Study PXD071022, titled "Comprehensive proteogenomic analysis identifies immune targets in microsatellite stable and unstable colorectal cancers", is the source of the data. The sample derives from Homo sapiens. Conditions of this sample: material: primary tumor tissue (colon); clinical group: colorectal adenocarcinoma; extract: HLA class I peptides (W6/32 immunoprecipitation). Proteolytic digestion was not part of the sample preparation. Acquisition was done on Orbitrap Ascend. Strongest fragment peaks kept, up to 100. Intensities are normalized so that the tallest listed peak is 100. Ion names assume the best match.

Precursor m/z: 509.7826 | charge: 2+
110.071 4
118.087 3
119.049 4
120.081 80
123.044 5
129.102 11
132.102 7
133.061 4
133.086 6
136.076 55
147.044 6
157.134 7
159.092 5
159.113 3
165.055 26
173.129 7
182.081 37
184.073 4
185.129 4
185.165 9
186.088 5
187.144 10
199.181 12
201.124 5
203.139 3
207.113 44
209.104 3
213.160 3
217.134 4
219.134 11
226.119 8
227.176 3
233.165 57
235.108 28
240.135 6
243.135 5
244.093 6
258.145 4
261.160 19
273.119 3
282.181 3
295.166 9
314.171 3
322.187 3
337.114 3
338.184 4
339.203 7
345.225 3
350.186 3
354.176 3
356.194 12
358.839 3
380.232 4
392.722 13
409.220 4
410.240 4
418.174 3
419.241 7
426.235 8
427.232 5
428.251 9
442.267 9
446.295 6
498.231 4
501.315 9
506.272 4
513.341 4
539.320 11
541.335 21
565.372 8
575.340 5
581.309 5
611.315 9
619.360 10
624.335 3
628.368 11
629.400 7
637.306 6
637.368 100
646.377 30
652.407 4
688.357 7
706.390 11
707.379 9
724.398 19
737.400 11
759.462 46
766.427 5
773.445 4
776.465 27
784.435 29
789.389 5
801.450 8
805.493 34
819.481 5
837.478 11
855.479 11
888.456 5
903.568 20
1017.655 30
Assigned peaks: {"y1": 182.081, "y2": 295.166, "b2": 186.088, "b3": 273.119, "b5": 498.231, "b6": 611.315, "b7": 724.398, "b8": 837.478, "b7-H2O": 706.390, "b7-NH3": 707.379, "b8-H2O": 819.481, "imm Y": 136.076}
Call: GQSPQLLIY, probability 90%
Modifications: none; Molecular formula: C47H75N11O14; Calculated mass: 1017.5495 Da; Precursor mass error: +1.1 ppm; Intensity explained: 15%; Residues whose order the peaks leave open: G1-Q2, P4-Q5
Probable co-eluting peptide: DQFLREVL, charge 2, m/z 510.28; its peaks: y1 132.102, b2 244.093, y5 629.400, y6 776.465, b6 789.389, b7 888.456